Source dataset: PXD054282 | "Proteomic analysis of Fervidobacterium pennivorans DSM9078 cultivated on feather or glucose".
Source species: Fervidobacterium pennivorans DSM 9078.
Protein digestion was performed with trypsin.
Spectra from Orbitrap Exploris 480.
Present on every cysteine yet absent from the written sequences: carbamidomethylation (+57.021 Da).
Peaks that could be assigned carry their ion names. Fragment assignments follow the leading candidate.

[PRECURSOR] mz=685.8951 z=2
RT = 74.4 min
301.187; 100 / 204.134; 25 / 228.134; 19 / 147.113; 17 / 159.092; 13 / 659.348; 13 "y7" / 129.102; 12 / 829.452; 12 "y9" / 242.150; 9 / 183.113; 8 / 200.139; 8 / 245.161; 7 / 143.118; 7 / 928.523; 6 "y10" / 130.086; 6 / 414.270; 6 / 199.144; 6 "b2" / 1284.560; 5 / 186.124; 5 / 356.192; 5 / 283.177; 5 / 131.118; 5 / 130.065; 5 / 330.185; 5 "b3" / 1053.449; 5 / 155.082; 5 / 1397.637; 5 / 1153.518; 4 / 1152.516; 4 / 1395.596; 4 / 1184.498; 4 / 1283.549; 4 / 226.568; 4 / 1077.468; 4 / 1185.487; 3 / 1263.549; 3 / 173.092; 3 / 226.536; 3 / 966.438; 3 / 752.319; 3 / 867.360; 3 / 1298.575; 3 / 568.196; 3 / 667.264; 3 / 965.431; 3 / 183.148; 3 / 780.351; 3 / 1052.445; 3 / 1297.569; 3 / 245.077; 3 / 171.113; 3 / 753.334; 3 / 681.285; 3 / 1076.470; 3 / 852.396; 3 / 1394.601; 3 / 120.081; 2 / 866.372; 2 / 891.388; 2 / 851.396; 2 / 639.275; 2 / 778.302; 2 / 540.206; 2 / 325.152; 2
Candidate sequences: {"VVMLVGIPGTSAAR": "90%"}
PTMs: none; Error: +0.4 ppm; Matched intensity: 10%; Bond coverage: 5 of 13; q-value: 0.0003; From protein: Monosaccharide ABC transporter substrate-binding protein, CUT2 family (Ferpe_0154, H9U9W4); Position in protein: 144-157; Species: Fervidobacterium pennivorans; Neutral mass: 1369.776 Da